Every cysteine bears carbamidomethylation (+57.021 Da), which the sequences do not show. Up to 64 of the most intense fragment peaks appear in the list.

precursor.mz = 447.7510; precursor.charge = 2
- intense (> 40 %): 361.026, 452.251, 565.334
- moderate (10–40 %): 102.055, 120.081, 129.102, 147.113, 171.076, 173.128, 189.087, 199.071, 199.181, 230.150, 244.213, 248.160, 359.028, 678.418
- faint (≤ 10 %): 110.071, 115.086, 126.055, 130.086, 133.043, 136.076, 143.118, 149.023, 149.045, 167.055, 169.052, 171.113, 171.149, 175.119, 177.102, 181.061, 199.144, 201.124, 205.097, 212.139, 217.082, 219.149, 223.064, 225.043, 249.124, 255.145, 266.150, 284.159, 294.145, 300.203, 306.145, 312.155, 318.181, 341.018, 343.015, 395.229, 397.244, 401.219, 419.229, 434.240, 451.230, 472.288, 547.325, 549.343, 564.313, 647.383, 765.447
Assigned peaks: 102.055 a1; 120.081 imm F; 129.102 y1-H2O; 130.086 y1-NH3; 143.118 IG-CO internal; 147.113 y1; 171.113 IG internal; 173.128 SL-CO internal; 177.102 GF-CO internal; 189.087 a2; 199.071 b2-H2O; 201.124 SL internal; 205.097 GF internal; 217.082 b2; 230.150 y2-H2O; 248.160 y2; 249.124 FT internal; 306.145 GFT internal; 312.155 b3-H2O; 318.181 IGF internal; 395.229 y3; 419.229 IGFT internal; 434.240 y4-H2O; 452.251 y4; 547.325 y5-H2O; 565.334 y5; 678.418 y6; 765.447 y7
First choice: ESLIGFTK
Confidence: 99%
Next best: -
Molecular formula: C41H67N9O13; Monoisotopic mass: 893.4858 Da; Intensity explained: 64%; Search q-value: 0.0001; Protein: DNAJ homolog subfamily A member 1, putative (EHI_182520, C4LV33); Observed mass: 893.487 Da

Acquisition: Taxonomy: Entamoeba histolytica HM-1:IMSS. Recorded for this sample: strain: HM-1:IMSS; material: trophozoites; genotype: HA-EhRacM overexpression; treatment: DSP crosslinking; medium: BIS medium; extract: anti-HA co-immunoprecipitation eluate. The peptides come from proteins digested with trypsin. For these measurements the instrument was Orbitrap Fusion Lumos.